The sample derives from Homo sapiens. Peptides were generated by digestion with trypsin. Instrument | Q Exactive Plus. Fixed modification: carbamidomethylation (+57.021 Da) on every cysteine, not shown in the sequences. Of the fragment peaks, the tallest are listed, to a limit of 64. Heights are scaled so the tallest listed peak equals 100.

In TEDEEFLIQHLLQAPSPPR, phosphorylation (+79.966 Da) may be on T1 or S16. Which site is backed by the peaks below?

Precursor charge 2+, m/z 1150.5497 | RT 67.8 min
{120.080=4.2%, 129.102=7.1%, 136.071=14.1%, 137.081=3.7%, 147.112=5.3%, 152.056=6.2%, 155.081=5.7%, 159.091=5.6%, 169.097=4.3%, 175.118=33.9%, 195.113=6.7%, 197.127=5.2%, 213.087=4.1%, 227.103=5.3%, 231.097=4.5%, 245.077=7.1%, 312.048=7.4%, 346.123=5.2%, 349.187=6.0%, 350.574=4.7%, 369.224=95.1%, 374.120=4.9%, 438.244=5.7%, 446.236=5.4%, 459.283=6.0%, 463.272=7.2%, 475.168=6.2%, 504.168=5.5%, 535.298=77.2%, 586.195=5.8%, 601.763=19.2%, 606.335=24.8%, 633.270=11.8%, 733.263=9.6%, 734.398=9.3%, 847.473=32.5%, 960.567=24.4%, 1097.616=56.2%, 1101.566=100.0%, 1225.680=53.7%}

Modification site S16, peptide TEDEEFLIQHLLQAPS[Phospho]PPR. Placement on S16 fits b3 at 346.123, b4 at 475.168 and y5 at 633.270; placement on T1 does not.

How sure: 99%
Fragment ions: 120.080 Imm-F, 169.097 internal AP, 175.118 y1, 195.113 internal PP, 213.087 b2-H2O, 231.097 b2, 245.077 internal ED, 346.123 b3, 369.224 y3, 374.120 internal EDE, 438.244 y4-H3PO4, 475.168 b4, 535.298 y5-H3PO4, 586.195 b5-H2O, 606.335 y6-H3PO4, 633.270 y5, 733.263 b6-H2O, 734.398 y7-H3PO4, 847.473 y8-H3PO4, 960.567 y9-H3PO4, 1097.616 y10-H3PO4, 1101.566 precursor-H3PO4^2, 1225.680 y11-H3PO4